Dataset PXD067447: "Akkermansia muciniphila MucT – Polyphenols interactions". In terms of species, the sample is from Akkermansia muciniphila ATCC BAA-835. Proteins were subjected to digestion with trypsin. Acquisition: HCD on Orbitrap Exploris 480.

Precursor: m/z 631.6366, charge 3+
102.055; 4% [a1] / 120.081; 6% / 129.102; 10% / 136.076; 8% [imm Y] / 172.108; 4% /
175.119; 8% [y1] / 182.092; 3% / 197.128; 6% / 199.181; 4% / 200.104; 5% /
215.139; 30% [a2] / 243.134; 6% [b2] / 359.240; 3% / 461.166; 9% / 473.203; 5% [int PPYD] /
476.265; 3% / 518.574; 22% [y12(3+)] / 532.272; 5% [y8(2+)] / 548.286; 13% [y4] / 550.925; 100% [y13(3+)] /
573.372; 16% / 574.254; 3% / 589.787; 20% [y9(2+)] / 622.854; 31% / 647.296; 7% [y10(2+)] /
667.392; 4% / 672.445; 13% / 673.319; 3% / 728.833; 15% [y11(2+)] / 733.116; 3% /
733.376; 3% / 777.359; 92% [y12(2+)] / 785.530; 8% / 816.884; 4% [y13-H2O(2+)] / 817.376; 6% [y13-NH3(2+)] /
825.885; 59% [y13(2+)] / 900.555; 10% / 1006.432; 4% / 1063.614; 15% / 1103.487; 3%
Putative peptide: ELPPYDDRLMDELMR
Match probability: 0.99
Alternative assignments: none in contention
Elemental formula: C81H129N21O27S2
Precursor error: +3.8 ppm
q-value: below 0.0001
Protein: Ribosomal RNA small subunit methyltransferase A (rsmA, B2UR67)
Location: 205-219
Taxon: Akkermansia muciniphila